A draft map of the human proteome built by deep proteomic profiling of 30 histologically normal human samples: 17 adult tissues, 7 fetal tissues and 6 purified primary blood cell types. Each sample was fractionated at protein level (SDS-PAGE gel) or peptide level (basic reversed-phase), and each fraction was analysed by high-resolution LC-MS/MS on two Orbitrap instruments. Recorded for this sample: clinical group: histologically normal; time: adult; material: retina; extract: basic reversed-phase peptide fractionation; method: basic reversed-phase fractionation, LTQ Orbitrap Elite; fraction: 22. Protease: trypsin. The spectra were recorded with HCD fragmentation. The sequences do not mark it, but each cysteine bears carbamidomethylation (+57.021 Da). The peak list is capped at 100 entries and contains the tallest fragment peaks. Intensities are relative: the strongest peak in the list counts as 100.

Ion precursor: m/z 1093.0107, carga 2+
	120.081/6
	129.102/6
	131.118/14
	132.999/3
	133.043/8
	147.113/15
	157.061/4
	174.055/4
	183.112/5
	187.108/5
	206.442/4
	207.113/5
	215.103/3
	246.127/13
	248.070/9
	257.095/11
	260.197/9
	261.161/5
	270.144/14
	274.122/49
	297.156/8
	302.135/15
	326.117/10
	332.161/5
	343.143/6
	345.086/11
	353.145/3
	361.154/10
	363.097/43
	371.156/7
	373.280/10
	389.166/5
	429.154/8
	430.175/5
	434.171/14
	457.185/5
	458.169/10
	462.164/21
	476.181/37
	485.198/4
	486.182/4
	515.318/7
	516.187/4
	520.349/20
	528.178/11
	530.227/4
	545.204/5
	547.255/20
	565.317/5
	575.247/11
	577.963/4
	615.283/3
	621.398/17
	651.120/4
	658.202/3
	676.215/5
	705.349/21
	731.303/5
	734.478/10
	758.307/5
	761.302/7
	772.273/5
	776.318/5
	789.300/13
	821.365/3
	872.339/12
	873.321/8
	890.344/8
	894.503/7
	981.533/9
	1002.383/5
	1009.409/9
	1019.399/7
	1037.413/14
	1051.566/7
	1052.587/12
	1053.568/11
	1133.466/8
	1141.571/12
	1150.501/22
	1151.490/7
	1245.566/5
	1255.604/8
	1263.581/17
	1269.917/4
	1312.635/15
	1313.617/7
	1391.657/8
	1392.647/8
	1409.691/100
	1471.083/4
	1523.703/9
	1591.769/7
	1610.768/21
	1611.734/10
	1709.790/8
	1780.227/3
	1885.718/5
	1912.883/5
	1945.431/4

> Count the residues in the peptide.
The peptide has 19 residues.

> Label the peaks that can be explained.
[(120.081, "immonium F"), (129.102, "y1-H2O"), (133.043, "immonium C(cam)"), (147.113, "y1"), (187.108, "int. VS"), (215.103, "int. DV"), (246.127, "a2"), (248.070, "int. CS"), (260.197, "y2"), (261.161, "int. FL"), (274.122, "b2"), (302.135, "int. SDV"), (343.143, "b3-H2O"), (345.086, "int. CSD-H2O"), (361.154, "b3"), (363.097, "int. CSD"), (373.280, "y3"), (389.166, "int. SDVS"), (429.154, "int. PGNC"), (458.169, "b4-H2O"), (462.164, "int. CSDV"), (476.181, "b4"), (516.187, "int. PGNCS"), (520.349, "y4"), (547.255, "a5"), (575.247, "b5"), (621.398, "y5"), (676.215, "int. PGNCSC"), (705.349, "y12^2"), (734.478, "y6"), (758.307, "b7-H2O"), (776.318, "b7"), (894.503, "y7"), (981.533, "y8"), (1141.571, "y9"), (1255.604, "y10"), (1312.635, "y11"), (1392.647, "y12-NH3"), (1409.691, "y12"), (1610.768, "y14")]

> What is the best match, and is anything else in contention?
1. LCSDVSNPGNCSCLTFLIK (99%)

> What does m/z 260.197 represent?
Peak at m/z 260.197, assigned y2: the last 2 residues (IK), charge 1+.

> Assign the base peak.
m/z 1409.691 is identified as y12, representing the last 12 residues (PGNCSCLTFLIK), charge 1+.

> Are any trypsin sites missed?
No missed sites.

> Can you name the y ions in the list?
y1, y2, y3, y4, y5, y6, y7, y8, y9, y10, y11, y12 and y14.